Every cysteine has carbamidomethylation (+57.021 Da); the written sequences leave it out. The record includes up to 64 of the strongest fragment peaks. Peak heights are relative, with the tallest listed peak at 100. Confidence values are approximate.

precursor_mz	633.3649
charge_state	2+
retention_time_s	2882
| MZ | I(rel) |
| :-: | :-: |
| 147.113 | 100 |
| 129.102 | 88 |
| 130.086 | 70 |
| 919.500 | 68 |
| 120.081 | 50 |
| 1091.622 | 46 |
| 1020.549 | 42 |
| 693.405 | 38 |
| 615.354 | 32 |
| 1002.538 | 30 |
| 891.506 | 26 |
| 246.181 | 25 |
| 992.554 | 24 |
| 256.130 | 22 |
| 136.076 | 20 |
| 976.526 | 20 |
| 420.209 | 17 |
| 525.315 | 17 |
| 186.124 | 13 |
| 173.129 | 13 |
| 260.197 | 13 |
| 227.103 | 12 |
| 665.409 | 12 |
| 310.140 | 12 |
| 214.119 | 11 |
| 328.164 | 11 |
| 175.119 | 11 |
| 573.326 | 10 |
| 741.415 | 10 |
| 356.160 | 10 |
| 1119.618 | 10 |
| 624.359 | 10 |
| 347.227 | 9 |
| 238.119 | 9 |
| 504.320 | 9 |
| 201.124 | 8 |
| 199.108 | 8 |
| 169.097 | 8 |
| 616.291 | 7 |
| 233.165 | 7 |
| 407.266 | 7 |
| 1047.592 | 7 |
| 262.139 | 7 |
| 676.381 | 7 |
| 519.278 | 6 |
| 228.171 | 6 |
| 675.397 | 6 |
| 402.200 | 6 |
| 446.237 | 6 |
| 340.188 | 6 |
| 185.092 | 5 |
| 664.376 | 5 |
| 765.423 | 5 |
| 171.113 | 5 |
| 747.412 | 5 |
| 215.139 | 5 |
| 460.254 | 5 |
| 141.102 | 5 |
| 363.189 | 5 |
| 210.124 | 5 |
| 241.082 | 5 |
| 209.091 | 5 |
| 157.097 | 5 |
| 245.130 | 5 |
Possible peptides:
- [Acetyl]-VNIRPAPETVK 85%
Modifications: acetylation on the N-terminus | Monoisotopic mass: 1264.7139 Da | Intensity explained: 69% | Precursor neutral mass: 1264.715 Da | Residues whose order the peaks leave open: V1-N2, I3-R4, P5-A6, P7-E8
Marked peaks: 129.10 y1-H2O; 130.09 y1-NH3; 141.10 int. PA-CO; 147.11 y1; 169.10 int. PA; 173.13 int. TV-CO; 199.11 int. PE-CO; 201.12 int. TV; 209.09 int. PE-H2O; 227.10 int. PE; 228.17 y2-H2O; 238.12 b2-H2O; 246.18 y2; 256.13 b2; 347.23 y3; 460.25 b8²⁺; 525.32 b4; 573.33 y5; 624.36 p-H2O²⁺; 665.41 a6; 675.40 b6-H2O; 676.38 b6-NH3; 693.41 b6; 741.42 y7; 891.51 a8; 919.50 b8; 992.55 a9; 1002.54 b9-H2O; 1020.55 b9; 1091.62 a10; 1119.62 b10

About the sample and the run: Proteins were subjected to digestion with trypsin. MS2 spectra: HCD, acquired on Q Exactive.